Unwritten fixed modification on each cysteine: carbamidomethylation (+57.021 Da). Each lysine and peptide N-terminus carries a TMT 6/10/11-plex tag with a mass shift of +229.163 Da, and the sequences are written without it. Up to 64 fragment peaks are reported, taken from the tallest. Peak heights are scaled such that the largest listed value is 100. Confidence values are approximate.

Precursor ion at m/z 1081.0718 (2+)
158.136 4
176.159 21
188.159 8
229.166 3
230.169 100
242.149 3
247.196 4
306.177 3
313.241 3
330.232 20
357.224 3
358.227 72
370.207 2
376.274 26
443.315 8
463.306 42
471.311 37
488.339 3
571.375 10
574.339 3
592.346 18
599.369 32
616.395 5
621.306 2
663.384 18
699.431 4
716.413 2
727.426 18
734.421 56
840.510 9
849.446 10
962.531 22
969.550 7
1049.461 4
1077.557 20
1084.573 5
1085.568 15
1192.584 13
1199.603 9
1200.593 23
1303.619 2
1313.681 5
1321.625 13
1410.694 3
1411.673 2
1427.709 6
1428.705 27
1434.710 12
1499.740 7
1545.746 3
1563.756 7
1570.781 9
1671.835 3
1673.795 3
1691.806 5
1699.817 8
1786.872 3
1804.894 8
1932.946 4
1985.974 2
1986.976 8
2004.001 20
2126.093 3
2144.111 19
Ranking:
  QLQQLEDDLDAAESK, 0.99
Molecular formula: C86[13C]8H155N21[15N]2O34
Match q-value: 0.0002
Protein match: Tropomyosin (NEMVEDRAFT_v1g237239, Q6S5G5)
Species: Nematostella vectensis
Stretches of unproven order: none
Interpreted peaks:
376.274 y1
463.306 y2
592.346 y3
663.384 y4
734.421 y5
849.446 y6
962.531 y7
1077.557 y8
1192.584 y9
1321.625 y10
1434.710 y11
358.227 b1
471.311 b2
599.369 b3
727.426 b4
840.510 b5
969.550 b6
1084.573 b7
1199.603 b8
1427.709 b10
574.339 y3-H2O
716.413 y5-H2O
1303.619 y10-H2O
1545.746 y12-NH3
1673.795 y13-NH3
1786.872 y14-NH3
1410.694 b10-NH3
330.232 a1
443.315 a2
571.375 a3
699.431 a4
242.149 LQ internal
370.207 LQQ internal
230.169 intact tag

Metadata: The sample was sourced from Nematostella vectensis. Sample details: material: decellularized mesoglea (extracellular matrix). The peptides come from proteins digested with trypsin. MS instrument: Q Exactive.